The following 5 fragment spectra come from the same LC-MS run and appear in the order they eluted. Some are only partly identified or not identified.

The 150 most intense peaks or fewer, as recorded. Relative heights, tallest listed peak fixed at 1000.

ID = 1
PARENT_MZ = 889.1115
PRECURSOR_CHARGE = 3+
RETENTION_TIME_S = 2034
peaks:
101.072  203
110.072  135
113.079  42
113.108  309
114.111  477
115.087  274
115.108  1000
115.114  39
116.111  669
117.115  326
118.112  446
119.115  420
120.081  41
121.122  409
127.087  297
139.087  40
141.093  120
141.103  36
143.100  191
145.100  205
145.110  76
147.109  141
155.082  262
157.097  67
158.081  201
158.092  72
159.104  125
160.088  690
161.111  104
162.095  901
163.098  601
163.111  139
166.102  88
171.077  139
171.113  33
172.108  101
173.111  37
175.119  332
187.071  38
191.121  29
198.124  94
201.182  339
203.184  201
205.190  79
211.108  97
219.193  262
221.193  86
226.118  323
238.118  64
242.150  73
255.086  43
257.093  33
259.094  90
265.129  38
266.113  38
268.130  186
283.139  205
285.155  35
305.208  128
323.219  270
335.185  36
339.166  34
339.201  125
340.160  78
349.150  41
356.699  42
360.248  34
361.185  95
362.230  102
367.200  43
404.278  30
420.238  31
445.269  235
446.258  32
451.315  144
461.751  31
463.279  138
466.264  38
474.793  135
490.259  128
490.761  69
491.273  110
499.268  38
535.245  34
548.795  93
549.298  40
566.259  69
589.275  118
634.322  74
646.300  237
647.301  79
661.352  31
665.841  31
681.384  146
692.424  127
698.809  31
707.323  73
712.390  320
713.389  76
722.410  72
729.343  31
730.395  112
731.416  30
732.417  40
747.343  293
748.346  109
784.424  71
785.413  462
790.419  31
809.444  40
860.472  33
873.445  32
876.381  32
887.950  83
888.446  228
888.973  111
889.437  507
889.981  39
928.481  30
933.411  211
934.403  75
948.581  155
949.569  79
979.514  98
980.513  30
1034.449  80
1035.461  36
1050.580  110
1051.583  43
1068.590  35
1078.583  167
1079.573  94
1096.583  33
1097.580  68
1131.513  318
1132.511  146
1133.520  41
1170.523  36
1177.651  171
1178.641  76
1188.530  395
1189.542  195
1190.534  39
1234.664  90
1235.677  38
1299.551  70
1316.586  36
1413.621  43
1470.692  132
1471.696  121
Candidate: [iTRAQ8plex]-TGPP[Oxidation]GPP[Oxidation]GVVGPQGPTGETGPMGER
Probability: 0.70
Competing matches: another sequence or form (confidence 0.30)
Peaks accounted for:
m/z 115.108: tag reporter
m/z 116.111: tag reporter
m/z 114.111: tag reporter
m/z 118.112: tag reporter
m/z 119.115: tag reporter
m/z 121.122: tag reporter
m/z 1188.530: y_12
m/z 175.119: y_1
m/z 117.115: tag reporter
m/z 712.390: b_5-H2O
m/z 1131.513: y_11
m/z 113.108: tag reporter
m/z 747.343: y_7
m/z 646.300: y_6
m/z 445.269: b_2-H2O
m/z 933.411: y_9
m/z 283.139: int(GPQ)
m/z 101.072: imm Q
m/z 1189.542: y_12+i
m/z 268.130: int(GPP[Oxidation])
m/z 1177.651: b_10-H2O
m/z 1078.583: b_9-H2O
m/z 1132.511: y_11+i
m/z 463.279: b_2
m/z 1470.692: y_15
m/z 1471.696: y_15+i
m/z 589.275: y_5
m/z 730.395: b_5
m/z 748.346: y_7+i
m/z 979.514: b_8-H2O
m/z 361.185: y_3
m/z 1234.664: b_11-H2O
m/z 1034.449: y_10
m/z 647.301: y_6+i
m/z 340.160: int(GPQG)
m/z 713.389: b_5-H2O+i
m/z 707.323: y_14^2
m/z 158.092: y_1-NH3
m/z 1299.551: y_13-NH3
m/z 566.259: y_11^2
m/z 367.200: int(PP[Oxidation]GV)
m/z 1413.621: y_14
m/z 1133.520: y_11+2i
m/z 809.444: b_6-H2O
m/z 115.114: tag reporter
m/z 466.264: int(PP[Oxidation]GVV)
m/z 1235.677: b_11-H2O+i
m/z 1170.523: y_12-H2O
m/z 1316.586: y_13
m/z 1035.461: y_10+i
m/z 1096.583: b_9
m/z 876.381: y_8
m/z 698.809: y_14-NH3^2
m/z 729.343: y_7-H2O
m/z 980.513: b_8-H2O+i

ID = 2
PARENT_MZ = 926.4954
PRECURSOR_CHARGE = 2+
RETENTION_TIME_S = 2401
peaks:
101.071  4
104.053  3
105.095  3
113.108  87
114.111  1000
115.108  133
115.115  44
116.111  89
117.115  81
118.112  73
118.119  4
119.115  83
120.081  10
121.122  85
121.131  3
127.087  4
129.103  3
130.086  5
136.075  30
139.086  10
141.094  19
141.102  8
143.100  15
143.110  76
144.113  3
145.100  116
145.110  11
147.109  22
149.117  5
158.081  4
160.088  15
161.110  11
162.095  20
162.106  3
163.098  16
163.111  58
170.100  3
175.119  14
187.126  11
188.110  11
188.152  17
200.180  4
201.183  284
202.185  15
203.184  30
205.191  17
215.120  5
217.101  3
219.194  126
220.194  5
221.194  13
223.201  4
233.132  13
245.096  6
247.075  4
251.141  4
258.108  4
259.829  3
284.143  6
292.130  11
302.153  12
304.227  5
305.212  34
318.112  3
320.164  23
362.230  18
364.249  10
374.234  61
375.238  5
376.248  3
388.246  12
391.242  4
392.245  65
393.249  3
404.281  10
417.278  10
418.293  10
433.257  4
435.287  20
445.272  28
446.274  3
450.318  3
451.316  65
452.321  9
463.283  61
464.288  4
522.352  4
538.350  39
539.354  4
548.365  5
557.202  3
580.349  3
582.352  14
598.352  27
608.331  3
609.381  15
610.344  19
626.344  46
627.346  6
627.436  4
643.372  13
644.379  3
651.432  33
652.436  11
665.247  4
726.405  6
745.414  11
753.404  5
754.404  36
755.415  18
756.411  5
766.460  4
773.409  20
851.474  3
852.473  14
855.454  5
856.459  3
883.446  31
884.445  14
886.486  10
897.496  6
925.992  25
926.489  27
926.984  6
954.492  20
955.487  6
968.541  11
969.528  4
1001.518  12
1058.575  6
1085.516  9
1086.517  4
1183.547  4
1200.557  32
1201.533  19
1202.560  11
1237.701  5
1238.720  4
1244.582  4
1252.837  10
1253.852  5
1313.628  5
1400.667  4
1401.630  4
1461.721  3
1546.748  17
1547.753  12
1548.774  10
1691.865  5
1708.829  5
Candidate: [iTRAQ8plex]-SAYQEAMDISK[iTRAQ8plex] picked at isotope +1
Probability: 0.99
Peaks accounted for:
m/z 114.111: tag reporter
m/z 115.108: tag reporter
m/z 116.111: tag reporter
m/z 113.108: tag reporter
m/z 121.122: tag reporter
m/z 119.115: tag reporter
m/z 117.115: tag reporter
m/z 118.112: tag reporter
m/z 451.316: y_1
m/z 392.245: b_1
m/z 463.283: b_2
m/z 626.344: b_3
m/z 115.115: tag reporter
m/z 538.350: y_2
m/z 754.404: b_4
m/z 305.212: tag ion
m/z 651.432: y_3
m/z 1200.557: b_8
m/z 883.446: b_5
m/z 136.075: imm Y
m/z 445.272: b_2-H2O
m/z 926.489: a_6
m/z 598.352: a_3
m/z 925.992: parent^2
m/z 954.492: b_6
m/z 435.287: a_2
m/z 884.445: b_5+i
m/z 968.541: y_6
m/z 652.436: y_3+i
m/z 364.249: a_1
m/z 1085.516: b_7
m/z 452.321: y_1+i
m/z 897.496: y_5
m/z 627.346: b_3+i
m/z 726.405: a_4
m/z 855.454: a_5
m/z 1313.628: b_9
m/z 118.119: tag reporter
m/z 539.354: y_2+i
m/z 464.288: b_2+i
m/z 1086.517: b_7+i
m/z 766.460: y_4
m/z 1400.667: b_10
m/z 101.071: imm Q
m/z 608.331: b_3-H2O
m/z 446.274: b_2-H2O+i
m/z 104.053: imm M
m/z 318.112: int(AMD)
m/z 393.249: b_1+i
m/z 856.459: a_5+i

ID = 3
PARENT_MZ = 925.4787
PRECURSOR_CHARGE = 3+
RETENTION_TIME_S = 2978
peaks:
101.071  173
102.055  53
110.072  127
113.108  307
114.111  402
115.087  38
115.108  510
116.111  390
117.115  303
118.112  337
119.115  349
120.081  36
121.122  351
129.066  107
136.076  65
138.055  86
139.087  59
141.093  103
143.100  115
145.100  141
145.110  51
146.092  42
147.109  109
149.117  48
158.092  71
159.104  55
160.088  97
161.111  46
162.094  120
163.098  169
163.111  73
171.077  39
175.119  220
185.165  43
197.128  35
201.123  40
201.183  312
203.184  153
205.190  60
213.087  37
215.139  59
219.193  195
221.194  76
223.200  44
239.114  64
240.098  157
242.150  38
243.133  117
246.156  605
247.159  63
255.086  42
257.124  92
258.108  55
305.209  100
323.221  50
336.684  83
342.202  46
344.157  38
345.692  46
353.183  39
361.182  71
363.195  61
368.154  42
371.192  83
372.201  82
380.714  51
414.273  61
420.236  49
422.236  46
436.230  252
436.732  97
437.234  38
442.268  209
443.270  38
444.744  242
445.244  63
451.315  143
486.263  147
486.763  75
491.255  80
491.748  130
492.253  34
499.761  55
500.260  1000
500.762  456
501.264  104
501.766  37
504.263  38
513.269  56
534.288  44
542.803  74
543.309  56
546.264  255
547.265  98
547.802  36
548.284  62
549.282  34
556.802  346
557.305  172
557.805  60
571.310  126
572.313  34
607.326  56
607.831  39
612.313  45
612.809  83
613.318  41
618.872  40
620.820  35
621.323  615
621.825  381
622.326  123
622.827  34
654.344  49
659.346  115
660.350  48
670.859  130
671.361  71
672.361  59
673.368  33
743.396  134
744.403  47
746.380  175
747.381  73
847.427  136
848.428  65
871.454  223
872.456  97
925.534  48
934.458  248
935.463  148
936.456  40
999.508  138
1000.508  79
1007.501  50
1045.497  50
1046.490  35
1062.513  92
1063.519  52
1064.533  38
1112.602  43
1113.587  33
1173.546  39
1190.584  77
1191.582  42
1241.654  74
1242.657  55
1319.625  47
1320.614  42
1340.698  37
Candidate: [iTRAQ8plex]-HETAQQLEVLEQQSTSLGQDAR picked at isotope +2
Probability: 0.99
Peaks accounted for:
m/z 500.260: b_6^2
m/z 621.323: b_8^2
m/z 246.156: y_2
m/z 115.108: tag reporter
m/z 500.762: b_6^2+i
m/z 114.111: tag reporter
m/z 116.111: tag reporter
m/z 621.825: b_8^2+i
m/z 121.122: tag reporter
m/z 119.115: tag reporter
m/z 556.802: b_7^2
m/z 118.112: tag reporter
m/z 113.108: tag reporter
m/z 117.115: tag reporter
m/z 546.264: y_5
m/z 436.230: b_5^2
m/z 934.458: y_9
m/z 871.454: b_5
m/z 175.119: y_1
m/z 442.268: b_1
m/z 746.380: y_7
m/z 101.071: imm Q
m/z 557.305: b_7^2+i
m/z 240.098: int(EQ-H2O)
m/z 935.463: y_9+i
m/z 999.508: b_6
m/z 847.427: y_8
m/z 743.396: b_4
m/z 670.859: b_9^2
m/z 491.748: b_6-NH3^2
m/z 110.072: imm H
m/z 571.310: b_2
m/z 622.326: b_8^2+2i
m/z 243.133: int(LE)
m/z 659.346: y_6
m/z 501.264: b_6^2+2i
m/z 547.265: y_5+i
m/z 436.732: b_5^2+i
m/z 872.456: b_5+i
m/z 1062.513: y_10
m/z 257.124: int(QQ)
m/z 336.684: b_3^2
m/z 371.192: int(QLE)
m/z 612.809: b_8-NH3^2
m/z 372.201: b_4^2
m/z 491.255: b_6-H2O^2
m/z 1000.508: b_6+i
m/z 1190.584: y_11
m/z 1241.654: b_8
m/z 747.381: y_7+i
m/z 158.092: y_1-NH3
m/z 671.361: b_9^2+i
m/z 361.182: y_3
m/z 848.428: y_8+i
m/z 247.159: y_2+i
m/z 548.284: b_7-NH3^2
m/z 363.195: b_4-H2O^2
m/z 414.273: a_1
m/z 557.805: b_7^2+2i
m/z 215.139: int(LE-CO)
m/z 258.108: int(EQ)
m/z 1242.657: b_8+i
m/z 102.055: imm E
m/z 1063.519: y_10+i
m/z 1045.497: y_10-NH3
m/z 654.344: b_3-H2O
m/z 660.350: y_6+i
m/z 1319.625: y_12
m/z 744.403: b_4+i
m/z 342.202: int(LEV)
m/z 612.313: b_8-H2O^2
m/z 1112.602: b_7
m/z 1191.582: y_11+i
m/z 201.123: int(SL)
m/z 353.183: int(QLE-H2O)
m/z 1173.546: y_11-NH3
m/z 437.234: b_5^2+2i
m/z 443.270: b_1+i
m/z 242.150: int(QL)
m/z 344.157: y_3-NH3
m/z 1340.698: b_9
m/z 501.766: b_6^2+3i
m/z 547.802: b_7-H2O^2
m/z 572.313: b_2+i
m/z 492.253: b_6-NH3^2+i
m/z 622.827: b_8^2+3i

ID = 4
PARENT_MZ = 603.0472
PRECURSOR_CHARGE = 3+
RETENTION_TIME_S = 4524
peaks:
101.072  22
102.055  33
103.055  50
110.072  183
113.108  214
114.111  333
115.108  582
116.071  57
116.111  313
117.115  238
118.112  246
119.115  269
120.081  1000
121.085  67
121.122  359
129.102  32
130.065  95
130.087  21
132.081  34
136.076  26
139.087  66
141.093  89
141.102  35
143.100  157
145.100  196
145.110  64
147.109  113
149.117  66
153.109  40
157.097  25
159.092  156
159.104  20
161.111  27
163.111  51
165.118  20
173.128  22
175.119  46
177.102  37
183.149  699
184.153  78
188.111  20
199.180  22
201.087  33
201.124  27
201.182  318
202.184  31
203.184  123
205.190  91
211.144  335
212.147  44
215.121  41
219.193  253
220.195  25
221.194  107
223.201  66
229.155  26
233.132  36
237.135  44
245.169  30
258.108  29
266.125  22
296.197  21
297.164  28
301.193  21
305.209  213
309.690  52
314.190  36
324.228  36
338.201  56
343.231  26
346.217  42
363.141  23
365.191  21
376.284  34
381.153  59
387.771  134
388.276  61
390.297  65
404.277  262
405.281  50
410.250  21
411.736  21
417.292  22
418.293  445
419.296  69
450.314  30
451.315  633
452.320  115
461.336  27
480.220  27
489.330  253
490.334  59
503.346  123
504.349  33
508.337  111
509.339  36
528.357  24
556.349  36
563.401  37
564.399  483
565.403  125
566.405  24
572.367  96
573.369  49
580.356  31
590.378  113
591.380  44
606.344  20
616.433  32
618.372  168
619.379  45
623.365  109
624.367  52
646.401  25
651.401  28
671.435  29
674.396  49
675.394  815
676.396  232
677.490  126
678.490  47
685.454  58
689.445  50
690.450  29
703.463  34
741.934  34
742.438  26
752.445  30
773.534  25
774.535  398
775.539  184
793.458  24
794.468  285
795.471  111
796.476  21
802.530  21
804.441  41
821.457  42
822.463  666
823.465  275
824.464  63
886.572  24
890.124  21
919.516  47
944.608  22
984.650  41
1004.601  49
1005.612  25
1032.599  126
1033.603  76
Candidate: [iTRAQ8plex]-LAEGFPLPLLK[iTRAQ8plex] picked at isotope +1
Probability: 0.99
Peaks accounted for:
m/z 675.394: b_4
m/z 183.149: int(PL-CO)
m/z 822.463: b_5
m/z 451.315: y_1
m/z 115.108: tag reporter
m/z 564.399: y_2
m/z 418.293: b_1
m/z 774.535: y_4
m/z 121.122: tag reporter
m/z 211.144: int(PL)
m/z 114.111: tag reporter
m/z 116.111: tag reporter
m/z 794.468: a_5
m/z 823.465: b_5+i
m/z 119.115: tag reporter
m/z 489.330: b_2
m/z 118.112: tag reporter
m/z 117.115: tag reporter
m/z 676.396: b_4+i
m/z 113.108: tag reporter
m/z 305.209: tag ion
m/z 775.539: y_4+i
m/z 618.372: b_3
m/z 387.771: y_4^2
m/z 677.490: y_3
m/z 1032.599: b_7
m/z 565.403: y_2+i
m/z 452.320: y_1+i
m/z 590.378: a_3
m/z 795.471: a_5+i
m/z 184.153: int(PL-CO)+i
m/z 1033.603: b_7+i
m/z 419.296: b_1+i
m/z 390.297: a_1
m/z 824.464: b_5+2i
m/z 388.276: y_4^2+i
m/z 490.334: b_2+i
m/z 1004.601: a_7
m/z 678.490: y_3+i
m/z 919.516: b_6
m/z 619.379: b_3+i
m/z 212.147: int(PL)+i
m/z 591.380: a_3+i
m/z 324.228: int(LPL)
m/z 201.087: int(AE)
m/z 102.055: imm E
m/z 258.108: int(AEG)
m/z 461.336: a_2
m/z 1005.612: a_7+i
m/z 566.405: y_2+2i
m/z 796.476: a_5+2i

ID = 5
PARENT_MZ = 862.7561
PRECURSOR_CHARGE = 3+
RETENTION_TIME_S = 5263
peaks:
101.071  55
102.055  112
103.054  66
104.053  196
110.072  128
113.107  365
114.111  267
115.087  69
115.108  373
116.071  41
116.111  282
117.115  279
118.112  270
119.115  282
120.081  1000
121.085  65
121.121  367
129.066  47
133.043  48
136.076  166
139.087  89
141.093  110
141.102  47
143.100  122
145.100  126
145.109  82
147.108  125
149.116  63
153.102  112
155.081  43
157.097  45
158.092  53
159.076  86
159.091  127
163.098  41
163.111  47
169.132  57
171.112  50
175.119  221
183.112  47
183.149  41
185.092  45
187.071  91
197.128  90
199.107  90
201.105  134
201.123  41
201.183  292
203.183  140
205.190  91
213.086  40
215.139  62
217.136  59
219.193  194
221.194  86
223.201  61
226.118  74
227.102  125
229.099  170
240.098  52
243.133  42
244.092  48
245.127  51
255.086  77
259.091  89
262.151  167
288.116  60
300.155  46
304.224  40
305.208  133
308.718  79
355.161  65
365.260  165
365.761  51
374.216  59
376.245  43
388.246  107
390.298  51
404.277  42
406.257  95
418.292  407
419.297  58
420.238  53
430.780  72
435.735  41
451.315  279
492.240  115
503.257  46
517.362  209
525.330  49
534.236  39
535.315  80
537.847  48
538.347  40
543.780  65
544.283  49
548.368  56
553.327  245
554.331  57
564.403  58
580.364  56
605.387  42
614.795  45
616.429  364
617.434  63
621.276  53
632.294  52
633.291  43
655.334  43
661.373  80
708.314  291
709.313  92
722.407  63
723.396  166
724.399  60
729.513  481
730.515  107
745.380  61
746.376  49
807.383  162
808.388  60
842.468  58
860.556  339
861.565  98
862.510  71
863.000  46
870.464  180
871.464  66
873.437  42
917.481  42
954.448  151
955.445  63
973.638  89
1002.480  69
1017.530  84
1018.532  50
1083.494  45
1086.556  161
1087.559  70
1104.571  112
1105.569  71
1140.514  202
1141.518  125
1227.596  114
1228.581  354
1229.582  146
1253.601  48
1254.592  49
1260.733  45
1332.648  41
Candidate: [iTRAQ8plex]-TFP[Oxidation]GFFSPMLGEFVSETESR picked at isotope +1
Probability: 0.99
Peaks accounted for:
m/z 115.108: tag reporter
m/z 121.121: tag reporter
m/z 113.107: tag reporter
m/z 708.314: y_6
m/z 116.111: tag reporter
m/z 119.115: tag reporter
m/z 117.115: tag reporter
m/z 118.112: tag reporter
m/z 114.111: tag reporter
m/z 553.327: b_2
m/z 175.119: y_1
m/z 1140.514: y_10
m/z 104.053: imm M
m/z 870.464: b_5
m/z 262.151: y_2
m/z 723.396: b_4
m/z 807.383: y_7
m/z 1086.556: b_7-H2O
m/z 954.448: y_8
m/z 1141.518: y_10+i
m/z 492.240: y_4
m/z 1104.571: b_7
m/z 102.055: imm E
m/z 406.257: b_1
m/z 709.313: y_6+i
m/z 1017.530: b_6
m/z 535.315: b_2-H2O
m/z 1105.569: b_7+i
m/z 1087.559: b_7-H2O+i
m/z 871.464: b_5+i
m/z 955.445: y_8+i
m/z 724.399: b_4+i
m/z 808.388: y_7+i
m/z 842.468: a_5
m/z 554.331: b_2+i
m/z 158.092: y_1-NH3
m/z 245.127: y_2-NH3
m/z 1018.532: b_6+i
m/z 525.330: a_2
m/z 1253.601: y_11
m/z 300.155: int(LGE)
m/z 1083.494: y_9
m/z 1332.648: b_9

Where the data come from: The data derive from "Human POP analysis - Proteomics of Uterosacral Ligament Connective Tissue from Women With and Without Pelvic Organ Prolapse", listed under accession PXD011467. Source organism: Homo sapiens. Tissue ground in liquid nitrogen, extracted in SDS/DTT/Tris buffer at 95 °C with sonication, tryptic digestion, iTRAQ labelling, LC-MS/MS on a Q Exactive. Sample conditions: material: uterosacral ligament connective tissue. enzyme=trypsin. For these measurements the instrument was Q Exactive.